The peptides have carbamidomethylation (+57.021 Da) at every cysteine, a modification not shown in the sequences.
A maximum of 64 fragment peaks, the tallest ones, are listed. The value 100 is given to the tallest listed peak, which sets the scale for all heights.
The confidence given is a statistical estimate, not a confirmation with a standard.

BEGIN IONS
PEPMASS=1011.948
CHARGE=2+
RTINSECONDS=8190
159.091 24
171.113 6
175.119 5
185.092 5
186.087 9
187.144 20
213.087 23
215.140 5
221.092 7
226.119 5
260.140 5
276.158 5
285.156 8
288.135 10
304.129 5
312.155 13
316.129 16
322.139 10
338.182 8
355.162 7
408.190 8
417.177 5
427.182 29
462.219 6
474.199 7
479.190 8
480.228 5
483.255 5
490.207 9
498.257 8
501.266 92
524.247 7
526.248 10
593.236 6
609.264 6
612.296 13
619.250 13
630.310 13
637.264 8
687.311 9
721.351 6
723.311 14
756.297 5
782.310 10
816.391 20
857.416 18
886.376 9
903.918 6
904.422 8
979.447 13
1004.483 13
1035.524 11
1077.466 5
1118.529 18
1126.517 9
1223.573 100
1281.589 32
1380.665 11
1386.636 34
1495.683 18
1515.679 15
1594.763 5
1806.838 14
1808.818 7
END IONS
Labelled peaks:
1223.573 y9
501.266 y4
1386.636 y10
159.091 immonium W
816.391 y6
316.129 internal WE
1515.679 y11
723.311 internal PFYWE
630.310 y5
619.250 b5-H2O
612.296 y9++
979.447 y7
288.135 internal TW
782.310 b6-H2O
322.139 b3
490.207 b4-H2O
1126.517 y8
637.264 b5
479.190 internal WEY
408.190 internal YPF
355.162 internal EPQ
221.092 b2
474.199 internal GTWE
609.264 a5
276.158 y2
226.119 internal PQ
304.129 b3-H2O
417.177 internal TWE
260.140 internal TW-CO
483.255 y4-H2O
Shortlist:
1. YGTWEYPFYWEPQEK (high)
Molecular formula: C100H123N19O27 | Theoretical neutral mass: 2021.8836 Da | Cleavages seen: 11 of 14 | Measured neutral mass: 2021.881 Da | Specificity: one end was not made by the enzyme

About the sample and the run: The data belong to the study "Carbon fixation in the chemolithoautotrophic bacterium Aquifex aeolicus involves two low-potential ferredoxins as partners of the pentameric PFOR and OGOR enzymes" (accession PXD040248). Source organism: Aquifex aeolicus. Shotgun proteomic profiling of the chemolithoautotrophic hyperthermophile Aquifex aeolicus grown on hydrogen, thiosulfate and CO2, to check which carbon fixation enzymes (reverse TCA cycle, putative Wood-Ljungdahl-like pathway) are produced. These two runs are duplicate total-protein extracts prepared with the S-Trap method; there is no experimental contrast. Conditions of this sample: strain: VF5; material: cells; medium: SME mineral medium with thiosulfate under H2/CO2; time: late exponential phase; extract: total protein extract (5% SDS), S-Trap digestion. The digest was prepared with trypsin. Instrument and fragmentation method: Q Exactive, HCD.